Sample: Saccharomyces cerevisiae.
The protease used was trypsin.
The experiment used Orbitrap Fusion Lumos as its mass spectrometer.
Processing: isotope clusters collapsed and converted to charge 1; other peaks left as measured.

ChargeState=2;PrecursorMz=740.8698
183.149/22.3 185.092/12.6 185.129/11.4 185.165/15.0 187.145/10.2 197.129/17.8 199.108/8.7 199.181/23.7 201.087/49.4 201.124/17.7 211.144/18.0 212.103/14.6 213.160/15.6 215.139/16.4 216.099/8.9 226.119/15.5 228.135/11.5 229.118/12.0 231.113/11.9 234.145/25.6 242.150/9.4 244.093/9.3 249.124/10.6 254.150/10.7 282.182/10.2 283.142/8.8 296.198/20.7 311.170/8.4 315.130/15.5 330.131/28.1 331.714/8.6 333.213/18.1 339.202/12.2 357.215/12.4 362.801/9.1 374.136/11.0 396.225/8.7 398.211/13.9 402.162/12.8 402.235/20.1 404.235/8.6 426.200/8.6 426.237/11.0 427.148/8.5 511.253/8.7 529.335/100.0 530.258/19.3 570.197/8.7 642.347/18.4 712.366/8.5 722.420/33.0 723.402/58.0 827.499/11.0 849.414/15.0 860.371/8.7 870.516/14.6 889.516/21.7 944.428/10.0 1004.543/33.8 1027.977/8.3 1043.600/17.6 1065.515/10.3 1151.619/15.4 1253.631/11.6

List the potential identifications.
1) AEEFDFNVPVVSK (99%)

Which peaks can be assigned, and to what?
201.087 -> b(2), 234.145 -> y(2), 296.198 -> int. VPV, 311.170 -> int. NVP, 330.131 -> b(3), 333.213 -> y(3), 529.335 -> y(5), 889.516 -> y(8), 1004.543 -> y(9), 1151.619 -> y(10)

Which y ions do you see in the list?
y2, y3, y5, y8, y9 and y10.